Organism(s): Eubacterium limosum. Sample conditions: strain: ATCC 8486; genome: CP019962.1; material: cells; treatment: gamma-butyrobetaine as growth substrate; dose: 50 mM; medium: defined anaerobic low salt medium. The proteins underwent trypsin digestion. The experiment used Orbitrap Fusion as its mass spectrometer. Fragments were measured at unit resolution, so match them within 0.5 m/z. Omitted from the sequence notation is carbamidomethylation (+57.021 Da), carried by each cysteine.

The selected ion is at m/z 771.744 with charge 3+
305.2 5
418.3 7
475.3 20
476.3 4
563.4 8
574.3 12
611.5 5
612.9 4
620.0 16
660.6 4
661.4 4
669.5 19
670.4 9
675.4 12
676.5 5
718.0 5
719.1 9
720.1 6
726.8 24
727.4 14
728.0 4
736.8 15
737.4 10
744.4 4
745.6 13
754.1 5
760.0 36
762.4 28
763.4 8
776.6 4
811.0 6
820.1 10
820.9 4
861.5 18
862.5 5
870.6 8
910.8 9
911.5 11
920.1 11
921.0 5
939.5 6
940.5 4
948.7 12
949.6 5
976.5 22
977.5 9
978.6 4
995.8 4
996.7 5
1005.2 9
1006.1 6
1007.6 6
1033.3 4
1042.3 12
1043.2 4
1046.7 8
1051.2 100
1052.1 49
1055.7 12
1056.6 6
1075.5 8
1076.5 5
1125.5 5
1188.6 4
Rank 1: IVSGGTDNHLMLVDVSTVGLTGK, 0.99
Monoisotopic mass: 2312.2046 Da | Cleavages seen: 14 of 22 | Source protein: Serine hydroxymethyltransferase (glyA, A0AAC9QUD8) | Location: 305-327 | Precursor neutral mass: 2312.210 Da | Residues the ladder does not order: I1-V2, G4-N8, H9-M11, G22-K23
Labelled peaks: {"y3": 305.2, "y4": 418.3, "y5": 475.3, "y5 13C": 476.3, "b11 2+": 563.4, "y6": 574.3, "b12 2+": 620.0, "b13 2+": 669.5, "y7": 675.4, "y7 13C": 676.5, "b14 2+": 726.8, "b8": 744.4, "y8": 762.4, "y8 13C": 763.4, "b16 2+": 820.1, "y9": 861.5, "y9 13C": 862.5, "b17 2+": 870.6, "b18 2+": 920.1, "b19 2+": 948.7, "y10": 976.5, "b20 2+": 1005.2, "y20 2+": 1007.6, "y21 2+": 1051.2, "b21 2+": 1055.7, "b11": 1125.5, "y12": 1188.6}